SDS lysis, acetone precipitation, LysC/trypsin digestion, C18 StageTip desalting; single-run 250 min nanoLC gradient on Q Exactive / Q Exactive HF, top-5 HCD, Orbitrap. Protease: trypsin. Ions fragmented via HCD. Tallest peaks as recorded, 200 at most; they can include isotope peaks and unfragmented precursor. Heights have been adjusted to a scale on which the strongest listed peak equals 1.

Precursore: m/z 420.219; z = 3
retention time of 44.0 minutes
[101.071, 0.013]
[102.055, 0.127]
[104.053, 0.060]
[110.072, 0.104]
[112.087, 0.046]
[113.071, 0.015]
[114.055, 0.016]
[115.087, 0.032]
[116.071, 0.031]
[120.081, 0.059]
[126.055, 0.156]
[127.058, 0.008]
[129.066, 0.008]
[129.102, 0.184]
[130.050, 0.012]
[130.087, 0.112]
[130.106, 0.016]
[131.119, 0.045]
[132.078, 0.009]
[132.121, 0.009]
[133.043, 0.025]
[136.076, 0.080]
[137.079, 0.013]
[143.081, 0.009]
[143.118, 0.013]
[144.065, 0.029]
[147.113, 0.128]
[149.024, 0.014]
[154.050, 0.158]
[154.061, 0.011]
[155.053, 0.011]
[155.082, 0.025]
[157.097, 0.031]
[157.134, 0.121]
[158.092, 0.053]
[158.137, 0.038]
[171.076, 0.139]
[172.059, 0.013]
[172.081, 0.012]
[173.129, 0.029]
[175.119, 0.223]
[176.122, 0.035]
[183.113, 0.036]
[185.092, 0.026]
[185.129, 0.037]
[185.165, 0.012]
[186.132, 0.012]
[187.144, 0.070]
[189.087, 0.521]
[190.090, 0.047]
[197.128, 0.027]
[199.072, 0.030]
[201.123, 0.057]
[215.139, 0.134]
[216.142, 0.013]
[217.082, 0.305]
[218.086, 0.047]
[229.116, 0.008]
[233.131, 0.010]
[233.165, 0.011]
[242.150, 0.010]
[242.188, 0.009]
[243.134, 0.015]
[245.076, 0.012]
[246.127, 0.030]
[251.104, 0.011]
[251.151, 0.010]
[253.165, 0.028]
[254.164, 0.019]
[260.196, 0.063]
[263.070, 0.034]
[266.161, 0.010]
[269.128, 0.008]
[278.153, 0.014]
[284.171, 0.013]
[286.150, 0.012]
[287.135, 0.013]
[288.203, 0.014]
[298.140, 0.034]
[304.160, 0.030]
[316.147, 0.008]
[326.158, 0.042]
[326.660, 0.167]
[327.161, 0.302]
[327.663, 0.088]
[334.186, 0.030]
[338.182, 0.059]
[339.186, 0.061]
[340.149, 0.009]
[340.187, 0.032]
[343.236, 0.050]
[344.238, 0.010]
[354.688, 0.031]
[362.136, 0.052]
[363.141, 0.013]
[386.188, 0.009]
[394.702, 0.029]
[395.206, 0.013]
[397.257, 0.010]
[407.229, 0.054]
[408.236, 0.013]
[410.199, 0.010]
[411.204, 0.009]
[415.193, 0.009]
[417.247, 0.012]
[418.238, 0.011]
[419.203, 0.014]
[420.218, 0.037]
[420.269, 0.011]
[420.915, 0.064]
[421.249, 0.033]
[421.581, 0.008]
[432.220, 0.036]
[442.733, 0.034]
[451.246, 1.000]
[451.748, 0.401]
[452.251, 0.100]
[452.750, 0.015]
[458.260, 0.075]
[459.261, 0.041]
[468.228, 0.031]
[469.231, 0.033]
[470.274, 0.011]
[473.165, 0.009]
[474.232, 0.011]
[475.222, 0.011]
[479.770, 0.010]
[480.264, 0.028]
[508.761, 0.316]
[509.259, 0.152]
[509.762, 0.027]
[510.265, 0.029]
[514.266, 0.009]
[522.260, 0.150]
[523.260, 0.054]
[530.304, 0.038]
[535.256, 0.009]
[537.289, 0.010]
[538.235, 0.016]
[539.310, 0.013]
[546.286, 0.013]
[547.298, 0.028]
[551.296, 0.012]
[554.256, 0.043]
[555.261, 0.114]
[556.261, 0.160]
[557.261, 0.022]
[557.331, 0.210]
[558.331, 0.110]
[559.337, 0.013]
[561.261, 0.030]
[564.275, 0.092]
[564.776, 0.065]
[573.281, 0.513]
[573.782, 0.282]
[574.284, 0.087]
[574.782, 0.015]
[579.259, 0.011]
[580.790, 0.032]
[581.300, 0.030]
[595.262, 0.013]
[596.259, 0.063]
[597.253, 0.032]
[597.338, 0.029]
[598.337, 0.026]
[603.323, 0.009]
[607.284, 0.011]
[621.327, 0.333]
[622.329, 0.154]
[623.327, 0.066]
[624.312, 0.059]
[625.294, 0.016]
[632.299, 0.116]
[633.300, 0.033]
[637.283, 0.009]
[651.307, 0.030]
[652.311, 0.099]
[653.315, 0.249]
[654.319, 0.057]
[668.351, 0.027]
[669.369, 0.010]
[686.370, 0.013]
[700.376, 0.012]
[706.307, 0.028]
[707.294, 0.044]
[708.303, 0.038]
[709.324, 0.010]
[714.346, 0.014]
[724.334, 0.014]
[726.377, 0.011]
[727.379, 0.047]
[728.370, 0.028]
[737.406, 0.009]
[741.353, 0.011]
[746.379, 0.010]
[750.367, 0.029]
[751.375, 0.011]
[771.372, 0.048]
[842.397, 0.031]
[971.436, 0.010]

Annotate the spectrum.
101.07 Imm-Q
102.06 Imm-E
112.09 Imm-R-NH3
158.09 y1-NH3
175.12 y1
176.12 y1 isotope
215.14 a2
216.14 a2 isotope
243.13 b2
286.15 y2-H2O
287.14 y2-NH3
304.16 y2
340.15 b3-H2O
386.19 y6-NH3 2+
394.70 y6 2+
395.21 y6 2+ isotope
415.19 y3-NH3
420.22 precursor 3+
432.22 y3
442.73 y7-NH3 2+
451.25 y7 2+
451.75 y7 2+ isotope
452.25 y7 2+ 2nd isotope
452.75 y7 2+ 3rd isotope
470.27 IRAE internal
508.76 y8 2+
509.26 y8 2+ isotope
509.76 y8 2+ 2nd isotope
510.27 y8 2+ 3rd isotope
561.26 y4
564.28 y9-H2O 2+
564.78 y9-H2O 2+ isotope
573.28 y9 2+
573.78 y9 2+ isotope
574.28 y9 2+ 2nd isotope
574.78 y9 2+ 3rd isotope
632.30 y5
633.30 y5 isotope
771.37 y6-NH3

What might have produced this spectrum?
IEDIRAEQER
Estimated probability: 0.99
Could also be: -